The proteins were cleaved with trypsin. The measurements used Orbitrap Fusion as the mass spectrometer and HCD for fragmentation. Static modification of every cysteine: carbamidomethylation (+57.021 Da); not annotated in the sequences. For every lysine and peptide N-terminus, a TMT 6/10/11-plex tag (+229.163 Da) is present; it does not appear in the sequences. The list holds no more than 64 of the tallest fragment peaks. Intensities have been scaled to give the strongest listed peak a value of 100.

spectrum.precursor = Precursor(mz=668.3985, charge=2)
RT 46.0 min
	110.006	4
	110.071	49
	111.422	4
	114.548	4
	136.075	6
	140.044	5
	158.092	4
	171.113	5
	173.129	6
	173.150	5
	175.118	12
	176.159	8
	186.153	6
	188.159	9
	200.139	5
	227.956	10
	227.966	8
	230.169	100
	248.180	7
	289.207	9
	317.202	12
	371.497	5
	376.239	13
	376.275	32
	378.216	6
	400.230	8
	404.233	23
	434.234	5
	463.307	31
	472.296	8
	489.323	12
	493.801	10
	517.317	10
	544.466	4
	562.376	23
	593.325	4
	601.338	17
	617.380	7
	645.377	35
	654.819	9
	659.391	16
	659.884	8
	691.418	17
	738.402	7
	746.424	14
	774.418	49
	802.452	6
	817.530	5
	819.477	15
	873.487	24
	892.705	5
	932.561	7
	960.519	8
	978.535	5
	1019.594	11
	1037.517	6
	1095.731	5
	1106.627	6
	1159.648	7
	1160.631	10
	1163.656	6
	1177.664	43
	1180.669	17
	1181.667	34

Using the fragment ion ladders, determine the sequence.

The precursor, m/z 668.3985 with charge state 2+, has neutral mass 1334.782 Da.

y ions, from the C-terminus, starting at water plus a proton (19.018):
y1 376.275: +357.257 = K(+229.16)
y2 463.307: +87.032 = S
y3 562.376: +99.069 = V
y4 691.418: +129.042 = E
y5 819.477: +128.059 = Q
y6 932.561: +113.084 = L/I
y7 1019.594: +87.033 = S
Intact peptide (MH+) less the final y ion: 316.20 = S with the terminal +229.16

Starting from a proton (1.007), the b series reads from the N-terminus:
b1 317.202: +316.195 = S with the terminal +229.16
b2 404.233: +87.031 = S
b3 517.317: +113.084 = L/I
b4 645.377: +128.060 = Q
b5 774.418: +129.041 = E
b6 873.487: +99.069 = V
b7 960.519: +87.032 = S
From the final b ion to the whole peptide (MH+ minus water): 357.26 = K(+229.16)

The matching peptide is SSLQEVSK; 1334.781 Da is its calculated mass. Telling L from I takes more than these masses.

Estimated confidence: 99%
Peak labels: 376.275: y1 | 463.307: y2 | 562.376: y3 | 691.418: y4 | 819.477: y5 | 932.561: y6 | 1019.594: y7 | 317.202: b1 | 404.233: b2 | 517.317: b3 | 645.377: b4 | 774.418: b5 | 873.487: b6 | 960.519: b7 | 802.452: y5-NH3 | 289.207: a1 | 376.239: a2 | 489.323: a3 | 617.380: a4 | 746.424: a5 | 659.391: precursor-H2O^2 | 659.884: precursor-NH3^2 | 230.169: whole tag